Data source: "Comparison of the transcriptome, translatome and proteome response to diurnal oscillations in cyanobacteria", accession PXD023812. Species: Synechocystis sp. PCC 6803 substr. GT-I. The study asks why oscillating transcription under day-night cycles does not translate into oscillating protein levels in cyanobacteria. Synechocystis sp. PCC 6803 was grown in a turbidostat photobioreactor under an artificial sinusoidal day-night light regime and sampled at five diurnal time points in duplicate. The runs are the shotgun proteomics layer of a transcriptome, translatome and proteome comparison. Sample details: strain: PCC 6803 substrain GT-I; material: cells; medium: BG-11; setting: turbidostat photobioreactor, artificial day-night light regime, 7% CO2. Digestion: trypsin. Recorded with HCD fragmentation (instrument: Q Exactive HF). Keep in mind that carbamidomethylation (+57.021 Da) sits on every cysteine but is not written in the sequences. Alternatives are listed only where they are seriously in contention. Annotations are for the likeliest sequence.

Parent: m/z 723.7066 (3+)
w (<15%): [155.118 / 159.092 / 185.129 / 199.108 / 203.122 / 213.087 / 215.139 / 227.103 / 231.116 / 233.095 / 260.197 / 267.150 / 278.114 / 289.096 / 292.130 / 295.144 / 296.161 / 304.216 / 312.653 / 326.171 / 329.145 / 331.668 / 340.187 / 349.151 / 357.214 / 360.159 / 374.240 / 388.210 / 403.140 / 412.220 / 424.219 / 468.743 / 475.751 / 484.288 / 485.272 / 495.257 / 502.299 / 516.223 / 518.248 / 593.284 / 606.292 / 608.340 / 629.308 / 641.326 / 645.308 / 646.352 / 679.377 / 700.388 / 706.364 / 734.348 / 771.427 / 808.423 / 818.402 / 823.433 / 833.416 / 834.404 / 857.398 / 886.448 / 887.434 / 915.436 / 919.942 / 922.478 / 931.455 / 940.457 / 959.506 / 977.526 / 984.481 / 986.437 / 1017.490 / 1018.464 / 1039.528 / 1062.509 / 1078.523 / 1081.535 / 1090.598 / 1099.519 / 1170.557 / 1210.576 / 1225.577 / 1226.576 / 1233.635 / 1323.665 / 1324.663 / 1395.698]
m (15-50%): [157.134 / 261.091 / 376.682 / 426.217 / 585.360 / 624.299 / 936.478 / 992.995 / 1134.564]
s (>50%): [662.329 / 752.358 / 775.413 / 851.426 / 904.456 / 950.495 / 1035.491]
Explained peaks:
  157.13 a2+
  185.13 b2+
  199.11 internal PT
  203.12 internal VM-CO
  231.12 internal VM
  233.10 internal ME-CO
  260.20 y2+
  261.09 internal ME
  289.10 internal CQ
  296.16 internal PPT
  329.15 internal QAE
  331.67 y5++
  357.21 y3-NH3+
  360.16 internal VME
  374.24 y3+
  388.21 y6++
  403.14 internal CQN
  424.22 internal PPTQ
  484.29 y4-H2O+
  485.27 y4-NH3+
  495.26 internal PPTQA
  502.30 y4+
  516.22 internal ICQN
  518.25 y8++
  608.34 b6+
  624.30 internal PPTQAE
  645.31 y5-NH3+
  662.33 y5+
  679.38 b7+
  775.41 y6+
  808.42 b8+
  886.45 y7-H2O+
  887.43 y7-NH3+
  904.46 y7+
  936.48 b9+
  984.48 y17-NH3++
  993.00 y17++
  1017.49 y8-H2O+
  1018.46 y8-NH3+
  1035.49 y8+
  1134.56 y9+
  1233.64 y10+
Leading candidate: ALPPTQAEQVVMEICQNLK (99%)
Modifications: only the fixed ones
Species: Synechocystis sp.
Measured neutral mass: 2168.098 Da
Order not fixed by the main ion series: A1-L2, P3-Q6, L18-K19